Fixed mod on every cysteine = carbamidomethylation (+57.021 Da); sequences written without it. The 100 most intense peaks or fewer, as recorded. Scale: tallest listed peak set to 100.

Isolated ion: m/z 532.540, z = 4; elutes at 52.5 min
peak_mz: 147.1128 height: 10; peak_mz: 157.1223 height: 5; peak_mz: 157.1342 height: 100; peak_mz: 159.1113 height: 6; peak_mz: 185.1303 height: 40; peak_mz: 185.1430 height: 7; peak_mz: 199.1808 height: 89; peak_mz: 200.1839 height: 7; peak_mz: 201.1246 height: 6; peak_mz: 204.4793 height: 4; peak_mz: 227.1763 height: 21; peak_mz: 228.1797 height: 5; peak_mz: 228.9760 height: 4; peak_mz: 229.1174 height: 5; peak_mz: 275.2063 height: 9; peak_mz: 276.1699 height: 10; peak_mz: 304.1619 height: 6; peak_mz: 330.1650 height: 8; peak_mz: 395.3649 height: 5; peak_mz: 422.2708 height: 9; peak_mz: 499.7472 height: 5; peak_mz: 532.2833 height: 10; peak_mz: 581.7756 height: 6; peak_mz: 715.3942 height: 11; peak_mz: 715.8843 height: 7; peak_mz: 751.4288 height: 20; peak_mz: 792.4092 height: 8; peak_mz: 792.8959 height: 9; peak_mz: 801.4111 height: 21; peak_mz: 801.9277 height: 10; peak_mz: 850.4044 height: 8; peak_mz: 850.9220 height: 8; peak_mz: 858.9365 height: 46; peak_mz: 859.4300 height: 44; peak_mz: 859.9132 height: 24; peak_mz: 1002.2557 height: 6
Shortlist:
1) IIALDGDTKNSTFSELFKK: 90%
Modified residues: none
Protein match: Transketolase (Tkt, P50137)
Precursor neutral mass: 2126.131 Da
Ions assigned:
- y1, 147.1128
- y2, 275.2063
- y3, 422.2708
- y6, 751.4288
- y12++, 715.3942
- y14++, 801.4111
- y15++, 858.9365
- b2, 227.1763
- y14-H2O++, 792.4092
- y14-NH3++, 792.8959
- y15-NH3++, 850.4044
- a2, 199.1808
- internal-IA-CO, 157.1342
- internal-IA, 185.1303
- internal-LD-CO, 201.1246
- internal-LD, 229.1174
- internal-FK, 276.1699
- internal-SEL, 330.1650
- a2 M+1, 200.1839
- b2 M+1, 228.1797

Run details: Sample source (organism): Rattus norvegicus. Recorded for this sample: treatment: vehicle (DMSO); dose: 0 µM (1% DMSO); time: 24 h. Digestion of the proteins employed trypsin. Spectra were acquired on Q Exactive.